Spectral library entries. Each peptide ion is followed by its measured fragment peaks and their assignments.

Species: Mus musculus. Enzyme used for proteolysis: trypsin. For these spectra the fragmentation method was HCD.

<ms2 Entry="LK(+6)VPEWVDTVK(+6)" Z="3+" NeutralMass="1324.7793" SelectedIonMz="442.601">
<m_z>102.056 110.072 110.566 120.081 129.102 130.065 132.081 135.123 136.107 153.133 159.092 170.060 172.108 173.129 175.119 183.149 187.087 187.144 197.129 199.108 199.181 201.123 208.670 211.144 215.114 215.139 217.082 227.103 229.119 229.155 232.140 233.165 234.191 248.207 252.202 262.186 268.166 285.192 298.140 312.192 316.150 329.264 333.177 347.275 353.249 359.239 368.702 382.245 397.209 413.182 424.267 425.248 450.266 460.286 468.276 488.282 490.263 543.314 567.345 573.370 656.399 674.358 753.425 979.520</m_z>
<intensity>27 24 26 69 19 63 21 229 49 102 209 31 25 25 115 136 18 127 19 29 18 117 28 98 26 55 22 70 48 999 24 24 20 59 46 35 23 31 49 18 33 18 25 55 57 28 31 40 26 36 121 94 26 21 144 31 24 79 127 21 36 19 46 19</intensity>
<ann>"E immonium" "" "" "" "" "" "" "y1-H2O+" "y1-NH3+" "y1+" "W immonium" "" "" "" "" "" "" "" "" "" "" "" "" "" "" "" "" "" "" "" "" "" "y2-H2O+" "b2+" "y2+" "" "" "" "VDT-H2O internal" "" "VDT internal" "b3-H2O+" "" "b3+" "y3+" "" "y6-NH3++" "" "" "PEW internal" "" "" "y4-H2O+" "K(+6)VPE internal" "y4+" "" "y8++" "" "y5+" "b5+" "" "" "y6+" "y8+"</ann>
</ms2>
How sure: firm, 99%

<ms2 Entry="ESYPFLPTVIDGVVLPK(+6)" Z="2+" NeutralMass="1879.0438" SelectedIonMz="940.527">
<m_z>104.499 104.504 120.081 129.102 135.122 136.075 153.133 159.091 175.118 199.071 201.123 217.133 232.174 235.123 243.134 245.128 250.185 259.092 262.153 263.138 298.175 305.565 312.064 330.144 351.164 358.211 362.133 364.149 379.161 383.264 411.259 425.148 459.187 462.336 477.210 484.276 487.254 508.204 521.276 526.287 572.357 578.258 595.350 606.253 618.428 638.349 654.380 682.379 688.397 695.423 719.338 733.458 763.430 781.442 846.536 894.525 907.984 922.511 923.489 935.597 945.607 1143.704 1256.790 1500.915</m_z>
<intensity>338 68 203 51 157 642 51 49 147 53 49 494 49 89 92 922 269 50 47 50 107 301 90 46 46 299 90 45 91 52 131 43 109 113 104 99 139 47 43 102 93 43 48 48 166 114 94 161 42 42 120 79 48 231 88 148 466 45 113 101 56 999 46 47</intensity>
<ann>"" "" "F immonium" "" "y1-H2O+" "Y immonium" "y1+" "" "" "b2-H2O+" "" "" "y2-H2O+" "" "" "" "y2+" "" "" "" "PTV internal" "" "" "" "" "PFL internal" "b3-H2O+" "" "" "" "LPTV internal" "" "b4-H2O+" "y4+" "" "" "" "" "YPFL internal" "PTVID internal" "y11++" "" "" "b5-H2O+" "y6+" "" "" "" "" "" "b6-H2O+" "y7+" "" "" "y8+" "" "" "" "" "" "y9+" "y11+" "y12+" "y14+"</ann>
</ms2>
How sure: firm, 99%